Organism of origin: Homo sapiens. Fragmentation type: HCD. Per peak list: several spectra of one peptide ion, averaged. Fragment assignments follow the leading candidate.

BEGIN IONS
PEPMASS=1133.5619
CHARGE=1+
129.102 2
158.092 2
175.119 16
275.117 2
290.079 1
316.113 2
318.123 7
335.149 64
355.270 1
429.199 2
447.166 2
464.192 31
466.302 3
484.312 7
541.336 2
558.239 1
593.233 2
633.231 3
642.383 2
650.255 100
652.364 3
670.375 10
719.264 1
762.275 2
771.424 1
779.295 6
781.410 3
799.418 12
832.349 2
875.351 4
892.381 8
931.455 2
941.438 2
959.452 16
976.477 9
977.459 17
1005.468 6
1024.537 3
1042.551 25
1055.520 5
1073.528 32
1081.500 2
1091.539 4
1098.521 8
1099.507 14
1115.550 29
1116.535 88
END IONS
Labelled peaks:
mz,ion
175.12,y_1
290.08,EC(cam) internal
316.11,EGE internal
335.15,y_2
355.27,b_3
429.20,LEGE internal
464.19,y_3
466.30,b_4-18
484.31,b_4
541.34,b_5
593.23,y_4
633.23,y_5-17
642.38,a_6
650.26,y_5
652.36,b_6-18
670.38,b_6
762.28,y_6-17
771.42,a_7
779.30,y_6
781.41,b_7-18
799.42,b_7
875.35,y_7-17
892.38,y_7
931.46,a_8
941.44,b_8-18
959.45,b_8
1005.47,y_8
1115.55,parent-18
1116.54,parent-17
Ranking:
1) KLLEGEEC(cam)R	confident, 99%
Elemental formula: C46H80N14O17S | Share of listed intensity explained: 76% | Order taken from the database: none